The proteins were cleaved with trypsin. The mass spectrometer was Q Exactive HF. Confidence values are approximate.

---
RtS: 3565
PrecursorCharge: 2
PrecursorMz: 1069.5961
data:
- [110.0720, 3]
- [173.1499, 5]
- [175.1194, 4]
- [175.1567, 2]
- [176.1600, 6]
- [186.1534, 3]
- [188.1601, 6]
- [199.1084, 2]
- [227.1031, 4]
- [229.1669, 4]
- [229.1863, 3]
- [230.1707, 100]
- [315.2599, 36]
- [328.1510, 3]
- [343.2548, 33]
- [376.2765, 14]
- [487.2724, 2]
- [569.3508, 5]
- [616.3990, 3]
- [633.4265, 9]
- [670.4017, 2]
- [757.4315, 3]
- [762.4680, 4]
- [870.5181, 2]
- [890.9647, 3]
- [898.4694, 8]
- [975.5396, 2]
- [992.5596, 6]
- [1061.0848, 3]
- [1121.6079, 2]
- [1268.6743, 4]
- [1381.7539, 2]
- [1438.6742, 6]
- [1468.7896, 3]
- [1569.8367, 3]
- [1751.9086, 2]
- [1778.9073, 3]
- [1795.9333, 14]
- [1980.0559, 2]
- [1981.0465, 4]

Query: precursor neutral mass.
2137.178 Da. Working: subtract the proton mass 1.00728 from the m/z, then multiply by 2.

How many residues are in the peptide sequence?
Number of residues: 14.

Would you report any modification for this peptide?
Yes, it has a TMT 6/10/11-plex tag on the N-terminus and a TMT 6/10/11-plex tag on K14.

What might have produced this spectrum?
* [TMT6plex]-LPETSLFETEETRK[TMT6plex]: 0.99

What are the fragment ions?
199.11 is internal PE-CO | 227.10 is internal PE | 230.17 is intact tag | 315.26 is a1 | 328.15 is internal PET | 343.25 is b1 | 376.28 is y1 | 569.35 is b3 | 616.40 is y3-NH3 | 633.43 is y3 | 670.40 is b4 | 757.43 is b5 | 762.47 is y4 | 870.52 is b6 | 898.47 is y13++ | 975.54 is y6-NH3 | 992.56 is y6 | 1061.08 is precursor-NH3++ | 1121.61 is y7 | 1268.67 is y8 | 1381.75 is y9 | 1468.79 is y10 | 1569.84 is y11 | 1778.91 is y13-NH3 | 1795.93 is y13

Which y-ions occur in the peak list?
y1, y3, y4, y6, y7, y8, y9, y10, y11 and y13.

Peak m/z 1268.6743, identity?
The peak at m/z 1268.6743 belongs to y8, i.e. the last 8 residues (FETEETRK), charge 1+.